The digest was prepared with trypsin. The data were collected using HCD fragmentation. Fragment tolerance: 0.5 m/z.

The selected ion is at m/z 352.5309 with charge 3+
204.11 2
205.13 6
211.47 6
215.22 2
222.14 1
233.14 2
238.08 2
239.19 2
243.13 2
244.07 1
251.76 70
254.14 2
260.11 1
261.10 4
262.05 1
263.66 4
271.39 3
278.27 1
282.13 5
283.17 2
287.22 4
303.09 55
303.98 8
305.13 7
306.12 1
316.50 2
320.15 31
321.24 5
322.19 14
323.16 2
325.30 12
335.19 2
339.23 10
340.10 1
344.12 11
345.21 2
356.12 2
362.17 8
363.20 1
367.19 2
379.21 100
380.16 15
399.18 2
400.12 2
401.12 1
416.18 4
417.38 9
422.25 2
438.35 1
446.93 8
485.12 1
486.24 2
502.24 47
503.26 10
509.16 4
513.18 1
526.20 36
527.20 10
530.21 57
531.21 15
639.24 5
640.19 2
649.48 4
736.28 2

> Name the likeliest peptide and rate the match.
1. YRPLFGFR (99%)

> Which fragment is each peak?
263.66 y4^2, 303.09 b2-NH3, 320.15 b2 or y5^2, 322.19 y2, 339.23 b5^2, 362.17 y3-NH3, 363.20 y3-NH3 iso1, 379.21 y3, 380.16 y3 iso1, 399.18 b3-H2O, 417.38 b3, 446.93 y7^2, 526.20 y4, 527.20 y4 iso1, 530.21 b4, 531.21 b4 iso1, 639.24 y5, 640.19 y5 iso1

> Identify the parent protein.
Biotin biosynthesis cytochrome P450 (bioI, P53554), residues 378 to 385.

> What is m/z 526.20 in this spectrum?
The ion y4 gives the peak at m/z 526.20; it corresponds to the last 4 residues (FGFR), charge 1+.